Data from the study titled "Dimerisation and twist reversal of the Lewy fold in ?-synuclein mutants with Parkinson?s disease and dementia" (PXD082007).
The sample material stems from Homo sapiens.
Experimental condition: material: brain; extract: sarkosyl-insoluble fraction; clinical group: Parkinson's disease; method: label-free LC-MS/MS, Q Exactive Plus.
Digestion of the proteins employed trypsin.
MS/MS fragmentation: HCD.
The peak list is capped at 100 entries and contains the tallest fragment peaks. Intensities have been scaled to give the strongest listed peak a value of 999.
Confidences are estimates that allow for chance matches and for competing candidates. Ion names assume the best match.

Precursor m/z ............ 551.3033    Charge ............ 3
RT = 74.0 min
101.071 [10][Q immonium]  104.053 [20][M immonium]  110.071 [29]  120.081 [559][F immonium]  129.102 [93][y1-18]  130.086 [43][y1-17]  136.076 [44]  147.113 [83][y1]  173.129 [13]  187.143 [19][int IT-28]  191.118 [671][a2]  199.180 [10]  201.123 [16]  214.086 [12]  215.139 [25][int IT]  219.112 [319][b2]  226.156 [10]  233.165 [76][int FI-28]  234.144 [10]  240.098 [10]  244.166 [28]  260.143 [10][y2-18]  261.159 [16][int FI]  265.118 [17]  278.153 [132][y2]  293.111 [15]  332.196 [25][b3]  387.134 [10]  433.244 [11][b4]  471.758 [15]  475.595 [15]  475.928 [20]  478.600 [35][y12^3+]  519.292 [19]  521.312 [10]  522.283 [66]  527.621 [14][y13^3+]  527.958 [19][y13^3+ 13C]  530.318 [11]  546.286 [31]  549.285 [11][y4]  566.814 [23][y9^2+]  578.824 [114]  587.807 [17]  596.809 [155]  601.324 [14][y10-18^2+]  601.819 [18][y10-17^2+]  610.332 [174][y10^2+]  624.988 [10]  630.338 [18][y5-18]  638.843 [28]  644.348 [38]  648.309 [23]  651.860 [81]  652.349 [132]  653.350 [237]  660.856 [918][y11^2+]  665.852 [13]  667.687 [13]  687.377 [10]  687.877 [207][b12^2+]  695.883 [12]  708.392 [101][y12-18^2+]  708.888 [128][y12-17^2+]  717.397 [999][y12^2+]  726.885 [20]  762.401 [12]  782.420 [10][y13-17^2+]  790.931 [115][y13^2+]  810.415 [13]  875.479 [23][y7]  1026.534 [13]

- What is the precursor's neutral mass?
  First m/z − 1.00728, then × 3: 1650.888 Da.

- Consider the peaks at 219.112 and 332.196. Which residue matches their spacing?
  The observed gap, 113.084, agrees with the residue mass of leucine or isoleucine (L/I), 113.084.

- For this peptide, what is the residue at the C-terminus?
  Lysine (K).

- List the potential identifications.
  AFITSTRQVVRDMK
Match confidence: 99%